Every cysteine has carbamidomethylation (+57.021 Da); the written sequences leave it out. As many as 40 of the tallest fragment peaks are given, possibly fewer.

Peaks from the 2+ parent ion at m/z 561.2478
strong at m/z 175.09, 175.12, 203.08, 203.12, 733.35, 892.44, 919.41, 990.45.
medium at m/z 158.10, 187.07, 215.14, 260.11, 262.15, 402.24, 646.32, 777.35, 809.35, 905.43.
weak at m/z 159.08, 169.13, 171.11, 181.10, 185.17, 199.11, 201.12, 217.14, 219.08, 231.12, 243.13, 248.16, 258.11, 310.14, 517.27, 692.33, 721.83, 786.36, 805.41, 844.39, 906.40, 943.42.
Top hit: MAGESEDNLR
Confidence: near certain
Chemical formula: C43H72N14O19S | Backbone bonds with an ion: 8 of 9 | Order taken from the database: N8-L9
Interpreted peaks:
159.08,internal-GE-28
175.09,a2
175.12,y1
187.07,internal-GE
203.08,b2
258.11,internal-AGE
260.11,b3
402.24,y3
517.27,y4
646.32,y5
733.35,y6
919.41,y8
990.45,y9

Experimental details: Enzymatic digestion was performed using trypsin. Mass spectrometer Q Exactive, fragmentation HCD.